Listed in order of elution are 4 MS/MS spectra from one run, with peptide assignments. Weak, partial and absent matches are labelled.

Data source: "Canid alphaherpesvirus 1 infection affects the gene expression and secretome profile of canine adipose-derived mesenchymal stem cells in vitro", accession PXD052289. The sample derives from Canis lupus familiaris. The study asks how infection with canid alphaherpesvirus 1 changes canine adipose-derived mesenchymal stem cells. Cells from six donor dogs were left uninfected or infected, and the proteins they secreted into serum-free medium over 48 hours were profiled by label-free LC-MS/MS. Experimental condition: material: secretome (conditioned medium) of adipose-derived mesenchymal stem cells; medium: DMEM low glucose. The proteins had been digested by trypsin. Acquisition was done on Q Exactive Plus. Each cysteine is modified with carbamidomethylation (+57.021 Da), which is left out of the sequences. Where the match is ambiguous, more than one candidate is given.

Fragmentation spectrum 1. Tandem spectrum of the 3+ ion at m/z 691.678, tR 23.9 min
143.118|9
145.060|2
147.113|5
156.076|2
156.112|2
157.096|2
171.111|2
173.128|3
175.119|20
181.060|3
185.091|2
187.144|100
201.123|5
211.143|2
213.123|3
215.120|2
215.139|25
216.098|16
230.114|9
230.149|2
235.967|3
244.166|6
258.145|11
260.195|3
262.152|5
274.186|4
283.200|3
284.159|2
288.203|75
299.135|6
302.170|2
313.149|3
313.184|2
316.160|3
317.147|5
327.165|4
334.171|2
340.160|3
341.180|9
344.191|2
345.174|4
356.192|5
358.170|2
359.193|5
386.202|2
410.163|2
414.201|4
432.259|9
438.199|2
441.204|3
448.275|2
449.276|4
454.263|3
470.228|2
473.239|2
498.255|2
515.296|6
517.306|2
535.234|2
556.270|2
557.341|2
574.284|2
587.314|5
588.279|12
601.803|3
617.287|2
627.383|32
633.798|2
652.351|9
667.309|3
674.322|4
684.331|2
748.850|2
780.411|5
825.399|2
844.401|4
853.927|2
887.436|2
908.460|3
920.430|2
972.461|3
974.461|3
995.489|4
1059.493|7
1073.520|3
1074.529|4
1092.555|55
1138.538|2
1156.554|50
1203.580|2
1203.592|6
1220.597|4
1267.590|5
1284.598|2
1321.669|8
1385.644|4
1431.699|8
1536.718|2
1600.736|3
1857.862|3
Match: TLSGLSQTQPSQQHM[Oxidation]GLSR at M+1
Probability: 99%
Theoretical neutral mass: 2071.0117 Da
Annotation: 175.119 [y1], 187.144 [a2], 215.139 [b2], 258.145 [LSG internal], 262.152 [y2], 284.159 [b3-H2O], 302.170 [b3], 313.149 [QPS internal], 327.165 [TQP internal], 340.160 [QTQ-H2O internal], 341.180 [b4-H2O], 345.174 [SGLS internal], 358.170 [QTQ internal], 359.193 [b4], 386.202 [GLSQ internal], 414.201 [y7-NH3^2], 432.259 [y4], 441.204 [QPSQ internal], 454.263 [b5-H2O], 633.798 [y11-H2O^2], 652.351 [y6-CH4SO], 684.331 [y12-H2O^2], 748.850 [y13-NH3^2], 780.411 [y7-CH4SO], 844.401 [y7], 908.460 [y8-CH4SO], 920.430 [y17-H2O^2], 972.461 [y8], 1059.493 [y9], 1092.555 [y10-CH4SO], 1138.538 [y10-H2O], 1156.554 [y10], 1267.590 [y11-NH3], 1284.598 [y11], 1385.644 [y12], 1600.736 [y14], 1857.862 [y17]

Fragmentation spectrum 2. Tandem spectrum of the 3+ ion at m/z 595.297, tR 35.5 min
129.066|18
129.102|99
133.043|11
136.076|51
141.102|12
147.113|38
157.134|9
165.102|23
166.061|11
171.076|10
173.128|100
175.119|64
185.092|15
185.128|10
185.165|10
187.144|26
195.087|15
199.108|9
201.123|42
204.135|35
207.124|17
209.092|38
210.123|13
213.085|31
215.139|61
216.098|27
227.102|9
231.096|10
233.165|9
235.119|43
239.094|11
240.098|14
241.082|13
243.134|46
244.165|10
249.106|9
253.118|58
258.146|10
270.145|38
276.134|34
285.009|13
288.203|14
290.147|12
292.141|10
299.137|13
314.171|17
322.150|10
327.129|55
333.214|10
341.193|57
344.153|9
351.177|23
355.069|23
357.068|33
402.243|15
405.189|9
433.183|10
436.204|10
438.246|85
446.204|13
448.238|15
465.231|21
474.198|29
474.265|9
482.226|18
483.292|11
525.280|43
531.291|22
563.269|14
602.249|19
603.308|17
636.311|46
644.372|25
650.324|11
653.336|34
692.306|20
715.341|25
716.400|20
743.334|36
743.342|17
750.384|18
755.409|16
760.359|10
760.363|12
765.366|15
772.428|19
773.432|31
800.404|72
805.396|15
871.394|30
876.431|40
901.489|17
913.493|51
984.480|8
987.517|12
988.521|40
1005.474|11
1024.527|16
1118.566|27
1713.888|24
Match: [Delta:H(2)C(2)]-DKPDNFQLFQSPHGK
Probability: 80%
Annotation: 129.102 [y1-H2O], 147.113 [y1], 204.135 [y2], 253.118 [b2-NH3], 270.145 [b2], 292.141 [PHG internal], 322.150 [SPH internal], 327.129 [PDN internal], 341.193 [y3], 436.204 [b7^2], 438.246 [y4], 448.238 [y8-H2O^2], 474.198 [PDNF internal], 482.226 [b4], 525.280 [y5], 636.311 [y6-NH3], 653.336 [y6], 715.341 [a6], 743.334 [b6], 800.404 [y7], 871.394 [b7], 913.493 [y8], 984.480 [b8], 1024.527 [y9-NH3]

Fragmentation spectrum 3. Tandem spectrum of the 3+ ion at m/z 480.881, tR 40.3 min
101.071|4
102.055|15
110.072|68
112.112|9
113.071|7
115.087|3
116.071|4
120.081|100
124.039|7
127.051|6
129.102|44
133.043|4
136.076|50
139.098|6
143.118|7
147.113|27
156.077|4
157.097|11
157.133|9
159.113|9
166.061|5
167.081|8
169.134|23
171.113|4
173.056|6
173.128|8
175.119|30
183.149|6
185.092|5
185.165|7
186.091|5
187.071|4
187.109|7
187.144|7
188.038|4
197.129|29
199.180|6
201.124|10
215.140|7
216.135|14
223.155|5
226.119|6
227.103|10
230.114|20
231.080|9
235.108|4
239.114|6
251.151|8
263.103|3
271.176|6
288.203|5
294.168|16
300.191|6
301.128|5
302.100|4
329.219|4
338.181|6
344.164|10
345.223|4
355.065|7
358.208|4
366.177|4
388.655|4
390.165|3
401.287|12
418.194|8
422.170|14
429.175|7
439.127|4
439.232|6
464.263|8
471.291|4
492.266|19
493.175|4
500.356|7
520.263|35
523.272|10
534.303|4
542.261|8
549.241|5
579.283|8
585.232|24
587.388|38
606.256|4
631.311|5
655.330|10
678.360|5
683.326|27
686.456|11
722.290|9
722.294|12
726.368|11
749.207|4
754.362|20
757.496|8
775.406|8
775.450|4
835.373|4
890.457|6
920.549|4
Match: [Delta:H(2)C(2)]-LGM[Oxidation]FDLHYCDK
Probability: 85%
Theoretical neutral mass: 1439.6214 Da; Protein match: Alpha-1-antiproteinase (SERPINA1, P34955); Residues: 246-256
Annotation: 110.072 [H immonium], 112.112 [a1], 120.081 [F immonium], 129.102 [y1-H2O], 133.043 [C(cam) immonium], 136.076 [Y immonium], 147.113 [y1], 169.134 [a2], 197.129 [b2], 344.164 [b3], 366.177 [DLH internal], 418.194 [y6^2], 422.170 [y3], 439.127 [YCD internal], 542.261 [b5-CH4SO], 549.241 [y8^2], 585.232 [y4], 606.256 [b5], 722.294 [y5], 835.373 [y6]

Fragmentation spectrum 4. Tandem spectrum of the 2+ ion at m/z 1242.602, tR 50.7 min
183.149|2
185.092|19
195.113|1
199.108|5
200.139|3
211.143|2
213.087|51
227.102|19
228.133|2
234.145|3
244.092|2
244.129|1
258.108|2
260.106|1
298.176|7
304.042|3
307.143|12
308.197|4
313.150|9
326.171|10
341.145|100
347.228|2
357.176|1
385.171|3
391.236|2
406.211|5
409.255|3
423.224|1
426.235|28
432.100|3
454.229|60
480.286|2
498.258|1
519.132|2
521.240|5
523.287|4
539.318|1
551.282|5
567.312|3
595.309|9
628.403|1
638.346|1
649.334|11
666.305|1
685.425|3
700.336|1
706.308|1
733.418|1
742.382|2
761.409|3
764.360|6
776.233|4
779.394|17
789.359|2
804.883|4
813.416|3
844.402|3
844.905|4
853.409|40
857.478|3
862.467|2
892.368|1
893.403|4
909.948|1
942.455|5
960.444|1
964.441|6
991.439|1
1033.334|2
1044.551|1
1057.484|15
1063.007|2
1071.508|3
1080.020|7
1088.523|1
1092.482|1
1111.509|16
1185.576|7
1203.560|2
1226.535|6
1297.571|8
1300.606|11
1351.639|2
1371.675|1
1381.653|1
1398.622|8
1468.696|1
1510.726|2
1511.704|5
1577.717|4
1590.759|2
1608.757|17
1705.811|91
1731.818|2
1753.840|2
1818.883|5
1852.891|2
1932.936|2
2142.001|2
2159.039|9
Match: [Delta:H(2)C(2)]-DAIPENLPPLTADFAEDKDVCK
Probability: 85%
Theoretical neutral mass: 2483.1890 Da; Protein match: Albumin (ALB, P02769); Residues: 319-340
Annotation: 183.149 [IP-CO internal], 185.092 [a2], 195.113 [PP internal], 199.108 [PE-CO internal], 200.139 [NL-CO internal], 211.143 [IP internal], 213.087 [b2], 227.102 [PE internal], 228.133 [NL internal], 244.092 [EN internal], 244.129 [DK internal], 260.106 [VC internal], 298.176 [a3], 307.143 [y2], 308.197 [LPP internal], 326.171 [b3], 341.145 [PEN internal], 357.176 [ENL internal], 406.211 [y3], 423.224 [b4], 454.229 [IPEN internal], 498.258 [PLTAD internal], 521.240 [y4], 551.282 [PENLP internal], 595.309 [PPLTAD internal], 649.334 [y5], 666.305 [b6], 764.360 [y6], 779.394 [b7], 804.883 [y14^2], 844.402 [y15-H2O^2], 844.905 [y15-H2O^2+i], 853.409 [y15^2], 893.403 [y7], 909.948 [y16^2], 964.441 [y8], 1071.508 [y19-NH3^2], 1080.020 [y19^2], 1111.509 [y9], 1226.535 [y10], 1297.571 [y11], 1398.622 [y12], 1511.704 [y13], 1590.759 [y14-H2O], 1608.757 [y14], 1705.811 [y15], 1818.883 [y16], 1932.936 [y17], 2142.001 [y19-NH3], 2159.039 [y19]